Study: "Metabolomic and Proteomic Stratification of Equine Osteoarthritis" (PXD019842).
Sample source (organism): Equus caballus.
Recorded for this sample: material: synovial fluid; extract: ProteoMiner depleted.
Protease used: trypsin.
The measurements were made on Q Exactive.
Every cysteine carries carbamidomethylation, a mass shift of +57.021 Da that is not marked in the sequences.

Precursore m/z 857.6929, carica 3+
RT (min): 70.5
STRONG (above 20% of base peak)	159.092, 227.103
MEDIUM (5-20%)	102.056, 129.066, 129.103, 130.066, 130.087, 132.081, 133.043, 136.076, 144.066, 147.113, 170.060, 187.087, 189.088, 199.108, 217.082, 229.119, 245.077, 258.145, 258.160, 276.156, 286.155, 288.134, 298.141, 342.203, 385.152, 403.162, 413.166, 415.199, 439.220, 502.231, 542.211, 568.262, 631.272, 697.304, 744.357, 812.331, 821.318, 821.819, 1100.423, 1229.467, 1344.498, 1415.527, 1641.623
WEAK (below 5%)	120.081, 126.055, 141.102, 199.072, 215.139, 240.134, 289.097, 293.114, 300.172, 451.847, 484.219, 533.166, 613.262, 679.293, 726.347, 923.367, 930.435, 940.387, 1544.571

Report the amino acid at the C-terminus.
The residue is lysine (K).

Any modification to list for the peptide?
Nope.

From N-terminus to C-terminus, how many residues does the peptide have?
Number of residues: 20.

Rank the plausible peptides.
DTWVELWPEADECQDEEYEK (prob. 99%)

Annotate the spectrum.
102.06,immonium E
129.10,y_1-18
130.09,y_1-17
133.04,immonium C(cam)
136.08,immonium Y
147.11,y_1
159.09,immonium W
189.09,a_2
199.07,b_2-18
199.11,int PE-28
217.08,b_2
227.10,int PE
229.12,int VE
245.08,int DE
258.15,y_2-18
258.16,int WV-28
276.16,y_2
286.16,int WV
288.13,int TW
289.10,int CQ
293.11,int EY
298.14,int PEA
300.17,int LW
342.20,int VEL
385.15,b_3-18
403.16,b_3
413.17,int PEAD
415.20,int WVE
439.22,y_3
484.22,b_4-18
502.23,b_4
533.17,int DECQ
542.21,int PEADE
568.26,y_4
613.26,b_5-18
631.27,b_5
679.29,y_5-18
697.30,y_5
726.35,b_6-18
744.36,b_6
812.33,y_6
821.32,y_13^2
821.82,y_13^2 M+1
923.37,y_7-17
930.44,b_7
940.39,y_7
1100.42,y_8
1229.47,y_9
1344.50,y_10
1415.53,y_11
1544.57,y_12
1641.62,y_13

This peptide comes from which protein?
Complement C3 (C3, A0A9L0RG95), residues 1698 to 1717.